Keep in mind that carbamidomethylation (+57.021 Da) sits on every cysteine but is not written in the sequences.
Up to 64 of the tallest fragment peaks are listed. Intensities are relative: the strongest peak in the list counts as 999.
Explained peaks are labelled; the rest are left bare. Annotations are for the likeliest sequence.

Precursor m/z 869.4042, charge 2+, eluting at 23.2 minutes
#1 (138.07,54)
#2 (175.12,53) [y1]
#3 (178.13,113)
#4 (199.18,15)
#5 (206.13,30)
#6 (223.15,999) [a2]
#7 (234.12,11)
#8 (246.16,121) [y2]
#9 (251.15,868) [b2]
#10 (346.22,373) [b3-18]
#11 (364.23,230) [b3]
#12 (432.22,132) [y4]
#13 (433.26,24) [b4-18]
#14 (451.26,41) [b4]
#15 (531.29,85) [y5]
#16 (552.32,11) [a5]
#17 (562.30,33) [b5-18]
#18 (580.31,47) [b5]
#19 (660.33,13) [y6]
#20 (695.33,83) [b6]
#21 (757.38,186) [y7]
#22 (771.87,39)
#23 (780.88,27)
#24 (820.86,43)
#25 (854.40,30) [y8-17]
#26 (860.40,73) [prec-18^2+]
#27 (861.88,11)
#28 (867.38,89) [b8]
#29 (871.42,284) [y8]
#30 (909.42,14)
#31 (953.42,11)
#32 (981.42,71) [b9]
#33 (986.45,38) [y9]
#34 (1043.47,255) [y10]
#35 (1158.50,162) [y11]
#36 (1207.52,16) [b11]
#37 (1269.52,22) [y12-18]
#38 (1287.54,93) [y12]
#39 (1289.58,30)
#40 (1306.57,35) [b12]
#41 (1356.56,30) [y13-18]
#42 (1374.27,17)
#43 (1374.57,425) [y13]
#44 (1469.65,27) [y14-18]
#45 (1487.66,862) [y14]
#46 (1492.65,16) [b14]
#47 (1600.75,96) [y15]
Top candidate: HIISEDGDNPEVGEAR
Confidence: 0.99
Modifications: none
Chemical formula: C71H112N22O29
Explained intensity: 93%
Protein: PAX-interacting protein 1 (PAXIP1, Q6ZW49)
Protein positions: 48-63
Organism: Homo sapiens
Precursor neutral mass: 1736.794 Da
Residues the ladder does not order: G13-E14

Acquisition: This one is from Homo sapiens. Recorded for this sample: strain: K562; treatment: none (nuclear proteome); extract: nuclear extract, FASP digest; method: label-free, SAX fractionation; fraction: SAX pH 4. Fragmentation: HCD.